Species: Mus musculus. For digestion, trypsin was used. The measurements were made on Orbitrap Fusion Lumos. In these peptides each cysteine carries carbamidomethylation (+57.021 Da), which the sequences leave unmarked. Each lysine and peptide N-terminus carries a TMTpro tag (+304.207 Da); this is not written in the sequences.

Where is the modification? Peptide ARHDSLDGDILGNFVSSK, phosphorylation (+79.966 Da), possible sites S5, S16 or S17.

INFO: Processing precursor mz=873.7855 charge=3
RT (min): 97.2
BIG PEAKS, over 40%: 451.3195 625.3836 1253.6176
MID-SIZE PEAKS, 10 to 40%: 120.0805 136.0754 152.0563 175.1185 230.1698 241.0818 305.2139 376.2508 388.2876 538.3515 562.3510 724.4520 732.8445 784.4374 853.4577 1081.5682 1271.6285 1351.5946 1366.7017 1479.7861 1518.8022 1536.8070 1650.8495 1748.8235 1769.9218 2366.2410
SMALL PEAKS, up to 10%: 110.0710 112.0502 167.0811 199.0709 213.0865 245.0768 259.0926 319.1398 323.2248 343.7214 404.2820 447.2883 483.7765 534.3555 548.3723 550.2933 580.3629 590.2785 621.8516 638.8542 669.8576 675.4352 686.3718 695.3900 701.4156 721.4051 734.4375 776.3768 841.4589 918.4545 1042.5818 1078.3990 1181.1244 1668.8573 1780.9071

site: S5 | peptide: ARHDS(+79.97)LDGDILGNFVSSK. Compatible with y3 at 625.3836, y4 at 724.4520 and b9 at 1351.5946: S5. Not compatible: S16. There is a fit between y2 at 538.3515, y3 at 625.3836 and b9 at 1351.5946 and S5, and none between y2 at 538.3515, y3 at 625.3836 and b9 at 1351.5946 and S17.

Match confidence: 99%
Identified fragments: 110.0710: Imm-H; 120.0805: Imm-F; 305.2139: tag ion; 319.1398: GNF internal; 376.2508: b1; 451.3195: y1; 483.7765: b6-H3PO4^2; 538.3515: y2; 590.2785: b7^2; 625.3836: y3; 724.4520: y4; 732.8445: b10^2; 784.4374: b4; 853.4577: b5-H3PO4; 918.4545: y14^2; 1042.5818: y7; 1081.5682: b7-H3PO4; 1253.6176: b9-H3PO4; 1351.5946: b9; 1366.7017: b10-H3PO4; 1479.7861: b11-H3PO4; 1536.8070: b12-H3PO4; 1650.8495: b13-H3PO4; 1748.8235: b13